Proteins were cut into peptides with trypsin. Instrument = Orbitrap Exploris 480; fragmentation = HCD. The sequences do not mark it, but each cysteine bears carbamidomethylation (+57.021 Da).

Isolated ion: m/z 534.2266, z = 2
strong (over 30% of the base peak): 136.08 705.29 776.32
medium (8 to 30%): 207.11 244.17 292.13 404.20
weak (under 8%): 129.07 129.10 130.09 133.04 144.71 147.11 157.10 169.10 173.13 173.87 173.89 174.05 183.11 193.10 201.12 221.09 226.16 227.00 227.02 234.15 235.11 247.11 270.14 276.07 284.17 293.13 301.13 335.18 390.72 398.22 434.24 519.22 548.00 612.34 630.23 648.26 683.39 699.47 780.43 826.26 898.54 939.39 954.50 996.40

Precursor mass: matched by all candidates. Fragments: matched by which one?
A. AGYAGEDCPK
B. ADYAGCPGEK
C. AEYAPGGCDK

The answer is A.

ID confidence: secure
Ion assignments: {"y(1)": 147.11, "y(2)": 244.17, "y(3)": 404.20, "y(4)": 519.22, "y(5)": 648.26, "y(6)": 705.29, "y(7)": 776.32, "y(8)": 939.39, "y(9)": 996.40, "b(2)": 129.07, "b(3)": 292.13, "y(1)-H2O": 129.10, "y(1)-NH3": 130.09, "y(2)-H2O": 226.16, "internal GY-CO": 193.10, "internal YA-CO": 207.11, "internal GY": 221.09, "internal YA": 235.11, "internal DC": 276.07, "Imm-C(cam)": 133.04, "Imm-Y": 136.08}